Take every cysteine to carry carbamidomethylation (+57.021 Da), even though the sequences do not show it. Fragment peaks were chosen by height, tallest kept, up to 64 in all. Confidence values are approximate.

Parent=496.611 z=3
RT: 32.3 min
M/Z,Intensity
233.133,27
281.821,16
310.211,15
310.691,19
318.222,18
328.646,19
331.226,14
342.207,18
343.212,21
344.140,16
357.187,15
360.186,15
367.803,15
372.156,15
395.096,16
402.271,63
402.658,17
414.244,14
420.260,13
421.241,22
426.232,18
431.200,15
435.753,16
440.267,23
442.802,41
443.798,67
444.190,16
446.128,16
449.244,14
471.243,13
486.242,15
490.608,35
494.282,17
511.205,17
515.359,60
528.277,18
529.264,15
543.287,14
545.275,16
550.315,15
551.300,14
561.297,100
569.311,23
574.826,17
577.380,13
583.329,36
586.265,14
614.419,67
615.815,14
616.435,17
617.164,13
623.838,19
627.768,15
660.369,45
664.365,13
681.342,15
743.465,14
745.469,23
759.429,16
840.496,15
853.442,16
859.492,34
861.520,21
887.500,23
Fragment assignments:
ion	m/z
y4	561.297
y5 +V	660.369
y6 +V	759.429
y7 +Q	887.500
y10²⁺ +M[+15.9949]LV	623.838
y4-H2O	543.287
b3-NH3	372.156
b5-H2O	583.329
precursor-H2O³⁺	490.608
Best candidate: QIM[+15.9949]LVQVVKEER
Assignment confidence: probable, 90%
Formula: C64H114N18O20S
Theoretical neutral mass: 1486.8177 Da
Bond coverage: 5 of 11
Neutral mass: 1486.811 Da
Stretches of unproven order: Q1-I2, M3-V5, K9-R12

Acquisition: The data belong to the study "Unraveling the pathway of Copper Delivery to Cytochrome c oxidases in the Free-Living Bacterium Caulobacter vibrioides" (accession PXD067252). Derived from Caulobacter vibrioides NA1000. Conditions of this sample: strain: NA1000; material: whole cells. Protease for the digest: trypsin. Instrument for these spectra: timsTOF Pro.